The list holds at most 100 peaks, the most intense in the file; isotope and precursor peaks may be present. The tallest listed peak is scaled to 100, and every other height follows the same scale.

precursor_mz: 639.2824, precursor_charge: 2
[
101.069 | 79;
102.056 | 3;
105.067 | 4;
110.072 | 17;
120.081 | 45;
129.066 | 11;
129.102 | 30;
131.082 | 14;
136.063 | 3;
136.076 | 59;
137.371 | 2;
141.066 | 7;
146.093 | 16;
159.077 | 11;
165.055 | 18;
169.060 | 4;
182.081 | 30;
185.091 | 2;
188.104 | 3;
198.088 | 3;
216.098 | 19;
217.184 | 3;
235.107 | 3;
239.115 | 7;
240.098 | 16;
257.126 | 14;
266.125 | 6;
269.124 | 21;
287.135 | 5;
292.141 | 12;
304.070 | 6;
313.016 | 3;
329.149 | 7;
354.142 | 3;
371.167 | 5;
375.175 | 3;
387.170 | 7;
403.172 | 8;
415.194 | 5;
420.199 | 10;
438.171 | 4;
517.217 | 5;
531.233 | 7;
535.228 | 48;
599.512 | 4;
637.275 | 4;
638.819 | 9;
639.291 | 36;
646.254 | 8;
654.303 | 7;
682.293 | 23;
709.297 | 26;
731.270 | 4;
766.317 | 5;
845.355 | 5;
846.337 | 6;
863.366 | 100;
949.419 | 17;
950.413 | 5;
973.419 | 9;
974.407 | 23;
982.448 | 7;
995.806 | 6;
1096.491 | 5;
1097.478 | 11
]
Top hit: ASQQPGHQDFY (secure)
Modifications: none
Elemental formula: C56H76N16O19
Calculated mass: 1276.5473 Da
Precursor mass error: +2.3 ppm
Intensity explained: 61%
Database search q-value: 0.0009
Protein: E3 ubiquitin-protein ligase TRIM8 (TRIM8, Q9BZR9)
Position in protein: 527-537
Organism: Homo sapiens
Peaks accounted for:
H immonium	110.072
F immonium	120.081
a2	131.082
Y immonium	136.076
b2-H2O	141.066
b2	159.077
y1	182.081
int. SQ-CO	188.104
int. SQ-H2O	198.088
int. SQ	216.098
int. QQ	257.126
int. HQ	266.125
b3-H2O	269.124
b3	287.135
int. PGH	292.141
y2	329.149
b4	415.194
int. QPGH	420.199
int. GHQD	438.171
int. PGHQD	535.228
int. PGHQDF	682.293
y5	709.297
y6	766.317
y7-H2O	845.355
y7-NH3	846.337
y7	863.366
b9	949.419
y8-H2O	973.419
y8-NH3	974.407
b10	1096.491

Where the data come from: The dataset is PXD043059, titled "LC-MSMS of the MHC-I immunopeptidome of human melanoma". The sample was obtained from Homo sapiens. Sample details: extract: MHC class I immunoprecipitated peptides. A protease was not used on the sample before the peptides were measured. For these measurements the instrument was orbitrap.